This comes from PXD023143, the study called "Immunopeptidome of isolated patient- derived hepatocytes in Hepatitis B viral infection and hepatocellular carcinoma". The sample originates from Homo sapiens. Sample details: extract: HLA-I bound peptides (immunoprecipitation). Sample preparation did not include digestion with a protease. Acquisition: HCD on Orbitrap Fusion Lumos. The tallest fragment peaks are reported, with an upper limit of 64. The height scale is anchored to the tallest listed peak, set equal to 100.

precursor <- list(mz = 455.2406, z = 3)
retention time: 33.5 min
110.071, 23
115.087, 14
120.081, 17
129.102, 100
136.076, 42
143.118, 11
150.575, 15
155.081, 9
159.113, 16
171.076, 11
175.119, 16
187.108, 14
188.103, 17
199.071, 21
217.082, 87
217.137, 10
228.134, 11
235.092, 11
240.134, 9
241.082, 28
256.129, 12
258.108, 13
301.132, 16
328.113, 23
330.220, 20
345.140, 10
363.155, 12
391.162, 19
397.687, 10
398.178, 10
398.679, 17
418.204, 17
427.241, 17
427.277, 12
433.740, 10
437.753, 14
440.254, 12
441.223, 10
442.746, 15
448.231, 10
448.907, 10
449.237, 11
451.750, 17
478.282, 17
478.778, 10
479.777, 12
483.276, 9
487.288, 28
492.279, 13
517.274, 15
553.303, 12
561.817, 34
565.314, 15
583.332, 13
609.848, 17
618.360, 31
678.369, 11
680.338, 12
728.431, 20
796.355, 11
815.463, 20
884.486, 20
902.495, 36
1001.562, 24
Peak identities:
217.082 y(2)-H2O
902.495 b(9)
1001.562 b(10)
728.431 b(7)
884.486 b(9)-H2O
815.463 b(8)
451.750 b(9) 2+
442.746 b(9)-H2O 2+
565.314 b(11) 2+
492.279 b(10)-H2O 2+
363.155 y(3)
449.237 precursor-H2O 3+
235.092 y(2)
345.140 y(3)-H2O
Candidate: KTAKDALSSVQES (prob. 90%)
Monoisotopic mass: 1362.6991 Da
Error: +0.7 ppm
Backbone bonds with an ion: 5 of 12
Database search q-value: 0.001
Protein: Apolipoprotein C-III (APOC3, P02656)
Protein's organism: Homo sapiens
Measured neutral mass: 1362.700 Da